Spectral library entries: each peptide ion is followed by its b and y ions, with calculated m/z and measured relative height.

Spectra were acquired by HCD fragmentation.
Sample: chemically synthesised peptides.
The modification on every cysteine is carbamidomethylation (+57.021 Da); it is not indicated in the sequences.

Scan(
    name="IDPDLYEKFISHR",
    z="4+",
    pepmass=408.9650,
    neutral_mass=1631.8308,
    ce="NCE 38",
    msms=[(175.1190,68,"y1"),(200.1086,1,"y3²⁺"),(229.1183,38,"b2"),(256.6506,2,"y4²⁺"),(312.1779,19,"y2"),(326.1711,35,"b3"),(330.1848,3,"y5²⁺"),(394.2323,10,"y6²⁺"),(399.2099,100,"y3"),(441.1980,5,"b4"),(458.7536,4,"y7²⁺"),(512.2939,84,"y4"),(540.2853,9,"y8²⁺"),(596.8273,1,"y9²⁺"),(654.3408,5,"y10²⁺"),(659.3624,96,"y5"),(787.4573,35,"y6"),(916.4999,28,"y7"),(1079.5632,11,"y8")]
)

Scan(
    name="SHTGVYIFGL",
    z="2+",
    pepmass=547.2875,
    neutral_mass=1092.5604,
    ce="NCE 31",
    msms=[(132.1019,51,"y1"),(189.1234,77,"y2"),(225.0982,16,"b2"),(326.1459,9,"b3"),(336.1918,26,"y3"),(383.1674,5,"b4"),(482.2358,45,"b5"),(645.2991,100,"b6"),(758.3832,94,"b7"),(905.4516,22,"b8"),(962.4730,13,"b9")]
)

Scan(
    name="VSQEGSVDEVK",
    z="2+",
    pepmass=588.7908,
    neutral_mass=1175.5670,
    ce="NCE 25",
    msms=[(147.1128,15,"y1"),(187.1077,22,"b2"),(246.1812,13,"y2"),(315.1663,7,"b3"),(375.2238,6,"y3"),(444.2089,24,"b4"),(490.2508,18,"y4"),(495.7405,70,"y9²⁺"),(501.2303,1,"b5"),(539.2566,51,"y10²⁺"),(676.3512,18,"y6"),(687.3308,1,"b7"),(733.3727,100,"y7"),(862.4153,88,"y8"),(931.4003,4,"b9"),(990.4738,29,"y9"),(1030.4688,3,"b10"),(1077.5059,35,"y10")]
)

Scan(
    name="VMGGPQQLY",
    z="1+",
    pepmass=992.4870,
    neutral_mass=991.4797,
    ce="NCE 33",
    msms=[(182.0812,47,"y1"),(231.1162,16,"b2"),(288.1376,6,"b3"),(295.1652,10,"y2"),(345.1591,41,"b4"),(423.2238,29,"y3"),(442.2119,12,"b5"),(570.2704,88,"b6"),(648.3351,78,"y5"),(698.3290,100,"b7"),(705.3566,18,"y6"),(762.3781,10,"y7"),(811.4131,44,"b8"),(893.4186,7,"y8")]
)

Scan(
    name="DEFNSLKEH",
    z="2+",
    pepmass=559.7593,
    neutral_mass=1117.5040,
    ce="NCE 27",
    msms=[(156.0768,59,"y1"),(245.0768,92,"b2"),(285.1194,13,"y2"),(364.1903,8,"y6²⁺"),(392.1452,15,"b3"),(413.2143,23,"y3"),(437.7245,100,"y7²⁺"),(502.2458,28,"y8²⁺"),(506.1881,6,"b4"),(526.2984,21,"y4"),(593.2202,8,"b5"),(613.3304,41,"y5"),(706.3043,3,"b6"),(727.3734,55,"y6"),(874.4418,41,"y7"),(963.4418,21,"b8")]
)

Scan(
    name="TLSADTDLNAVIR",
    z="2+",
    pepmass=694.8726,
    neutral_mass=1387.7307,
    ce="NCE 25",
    msms=[(175.1190,8,"y1"),(215.1390,52,"b2"),(288.2030,12,"y2"),(302.1711,15,"b3"),(373.2082,3,"b4"),(387.2714,9,"y3"),(458.3085,7,"y4"),(488.2351,8,"b5"),(508.7722,1,"y9²⁺"),(572.3515,16,"y5"),(587.8068,15,"y11²⁺"),(589.2828,3,"b6"),(644.3488,4,"y12²⁺"),(685.4355,13,"y6"),(704.3098,4,"b7"),(800.4625,21,"y7"),(901.5101,29,"y8"),(1016.5371,44,"y9"),(1087.5742,29,"y10"),(1174.6062,100,"y11")]
)

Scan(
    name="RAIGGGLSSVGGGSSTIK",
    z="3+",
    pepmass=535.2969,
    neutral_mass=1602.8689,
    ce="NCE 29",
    msms=[(147.1128,8,"y1"),(260.1969,4,"y2"),(313.1927,13,"b7²⁺"),(341.2296,1,"b3"),(356.7086,7,"b8²⁺"),(361.2445,2,"y3"),(400.2247,2,"b9²⁺"),(403.2243,4,"y9²⁺"),(448.2766,2,"y4"),(455.2725,2,"b5"),(478.2696,2,"b11²⁺"),(512.2939,32,"b6"),(535.3086,15,"y5"),(592.3301,7,"y6"),(625.3780,23,"b7"),(649.3515,21,"y7"),(706.3730,100,"y8"),(712.4100,10,"b8"),(799.4421,24,"b9"),(805.4414,8,"y9"),(892.4734,4,"y10"),(898.5105,3,"b10"),(979.5055,2,"y11")]
)

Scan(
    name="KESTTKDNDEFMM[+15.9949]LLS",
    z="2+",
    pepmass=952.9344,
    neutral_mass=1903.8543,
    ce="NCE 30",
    msms=[(106.0499,3,"y1"),(219.1339,10,"y2"),(258.1448,9,"b2"),(332.2180,5,"y3"),(345.1768,10,"b3"),(446.2245,9,"b4"),(479.2534,9,"y4"),(547.2722,15,"b5"),(574.7570,9,"b10²⁺"),(648.2911,18,"b11²⁺"),(675.3672,12,"b6"),(713.8114,53,"b12²⁺"),(787.3291,100,"b13²⁺"),(790.3941,8,"b7"),(843.8711,87,"b14²⁺"),(886.4049,26,"y7"),(900.4131,33,"b15²⁺"),(1019.4640,18,"b9"),(1148.5066,18,"b10"),(1295.5750,18,"b11"),(1426.6155,10,"b12")]
)

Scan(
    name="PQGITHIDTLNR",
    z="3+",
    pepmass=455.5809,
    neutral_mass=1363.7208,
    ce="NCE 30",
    msms=[(175.1190,14,"y1"),(226.1186,23,"b2"),(283.1401,6,"b3"),(289.1619,6,"y2"),(317.6690,23,"b6²⁺"),(374.2110,2,"b7²⁺"),(396.2242,6,"b4"),(402.2459,7,"y3"),(431.7245,8,"b8²⁺"),(434.7354,28,"y7²⁺"),(485.2592,26,"y8²⁺"),(497.2718,9,"b5"),(503.2936,46,"y4"),(570.3120,46,"y10²⁺"),(618.3206,100,"y5"),(634.3307,28,"b6"),(731.4046,56,"y6"),(868.4636,13,"y7"),(969.5112,11,"y8")]
)

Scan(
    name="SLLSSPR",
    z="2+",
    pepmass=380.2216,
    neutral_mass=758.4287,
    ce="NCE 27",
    msms=[(175.1190,3,"y1"),(201.1234,34,"b2"),(272.1717,11,"y2"),(280.1635,1,"y5²⁺"),(314.2074,3,"b3"),(359.2037,9,"y3"),(446.2358,42,"y4"),(559.3198,100,"y5"),(672.4039,2,"y6")]
)

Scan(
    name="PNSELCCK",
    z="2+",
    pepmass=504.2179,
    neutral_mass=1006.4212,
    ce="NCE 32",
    msms=[(147.1128,12,"y1"),(212.1030,47,"b2"),(299.1350,9,"b3"),(307.1435,41,"y2"),(428.1776,10,"b4"),(455.6915,7,"y7²⁺"),(467.1741,49,"y3"),(541.2617,3,"b5"),(580.2582,43,"y4"),(701.2923,2,"b6"),(709.3008,14,"y5"),(796.3328,87,"y6"),(910.3757,100,"y7")]
)

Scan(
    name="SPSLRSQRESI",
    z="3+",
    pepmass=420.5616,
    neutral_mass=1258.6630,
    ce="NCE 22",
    msms=[(185.0921,11,"b2"),(438.2383,2,"y7²⁺"),(494.7803,7,"y8²⁺"),(521.2755,2,"b9²⁺"),(538.2964,100,"y9²⁺"),(564.7914,2,"b10²⁺"),(586.8228,38,"y10²⁺")]
)

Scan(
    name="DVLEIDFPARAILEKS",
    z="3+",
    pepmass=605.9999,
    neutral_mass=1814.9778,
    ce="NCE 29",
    msms=[(106.0499,4,"y1"),(215.1026,67,"b2"),(234.1448,21,"y2"),(328.1867,21,"b3"),(363.1874,7,"y3"),(457.2293,15,"b4"),(476.2715,7,"y4"),(492.7955,11,"y9²⁺"),(566.3297,36,"y10²⁺"),(570.3134,3,"b5"),(623.8431,42,"y11²⁺"),(680.3852,85,"y12²⁺"),(744.9065,81,"y13²⁺"),(801.4485,100,"y14²⁺"),(984.5837,12,"y9"),(1131.6521,3,"y10"),(1246.6790,3,"y11")]
)